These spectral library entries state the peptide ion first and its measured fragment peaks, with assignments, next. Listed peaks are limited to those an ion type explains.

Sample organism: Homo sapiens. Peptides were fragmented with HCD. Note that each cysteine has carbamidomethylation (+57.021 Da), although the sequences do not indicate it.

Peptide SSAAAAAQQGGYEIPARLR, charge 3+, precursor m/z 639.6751
[143.082,69] (internal AA)
[147.077,51] (a2)
[157.062,58] (b2-H2O)
[169.098,49] (internal PA)
[175.073,35] (b2)
[175.120,67] (y1)
[214.120,49] (internal AAA)
[228.100,309] (b3-H2O)
[246.110,158] (b3)
[299.137,80] (b4-H2O)
[317.148,74] (b4)
[566.325,162] (y10²⁺)
[595.372,70] (y5-NH3)
[621.832,73] (y11-NH3²⁺)
[630.352,223] (y11²⁺)
[685.869,181] (y12-NH3²⁺)
[694.385,384] (y12²⁺)
[729.899,764] (y13²⁺)
[765.417,1000] (y14²⁺)
[800.937,979] (y15²⁺)
[836.458,377] (y16²⁺)
[871.972,426] (y17²⁺)
How sure: 99%

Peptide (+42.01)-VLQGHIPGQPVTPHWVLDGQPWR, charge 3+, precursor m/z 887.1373
[110.071,86] (imm H)
[175.119,108] (y1)
[195.088,53] (internal GH)
[235.119,164] (internal PH)
[242.150,124] (internal LQ)
[251.151,57] (internal HI)
[255.171,61] (b2)
[280.166,28] (internal PVT-H2O)
[283.140,104] (internal PGQ)
[298.176,106] (internal PVT)
[299.174,56] (internal LQG)
[308.172,58] (internal GHI)
[383.230,32] (b3)
[436.233,59] (internal LQGH)
[440.250,88] (b4)
[458.252,210] (y3)
[479.264,30] (internal PGQPV)
[520.269,30] (internal PHWV)
[549.315,233] (a5)
[577.310,755] (b5)
[580.309,103] (internal PGQPVT)
[643.331,658] (y5)
[647.322,29] (y10²⁺)
[662.401,153] (a6)
[690.393,1000] (b6)
[695.854,161] (y11²⁺)
[748.378,28] (internal PHWVLD)
[752.404,97] (b14²⁺)
[758.359,131] (y6)
[840.110,30] (y22³⁺)
[844.439,145] (y14²⁺)
[871.441,209] (y7)
[881.129,67] (precursor-H2O³⁺)
[970.513,247] (y8)
[972.528,295] (b9)
[985.506,607] (y17²⁺)
[1009.031,115] (b18²⁺)
[1042.052,61] (y18²⁺)
[1139.092,32] (y20²⁺)
[1156.591,220] (y9)
[1269.703,121] (b12)
[1293.650,54] (y10)
[1390.701,234] (y11)
[1491.762,66] (y12)
[1687.856,27] (y14)
How sure: 99%

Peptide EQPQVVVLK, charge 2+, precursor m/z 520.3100
[129.103,47] (y1-H2O)
[130.087,38] (y1-NH3)
[147.113,83] (y1)
[198.124,16] (internal QP-CO)
[199.145,13] (internal VV)
[226.119,204] (internal QP)
[230.115,11] (a2)
[240.099,443] (b2-H2O)
[241.082,110] (b2-NH3)
[242.187,15] (y2-H2O)
[258.109,162] (b2)
[260.198,92] (y2)
[298.215,16] (internal VVV)
[325.188,124] (internal PQV)
[337.152,18] (b3-H2O)
[359.266,107] (y3)
[383.249,48] (y7-NH3²⁺)
[391.762,597] (y7²⁺)
[411.298,12] (internal VVVL)
[424.257,111] (internal PQVV)
[458.335,190] (y4)
[465.211,41] (b4-H2O)
[523.326,123] (internal PQVVV)
[557.404,178] (y5)
[564.280,56] (b5-H2O)
[636.410,87] (internal PQVVVL)
[663.348,21] (b6-H2O)
[668.437,27] (y6-NH3)
[685.463,74] (y6)
[782.516,1000] (y7)
How sure: 99%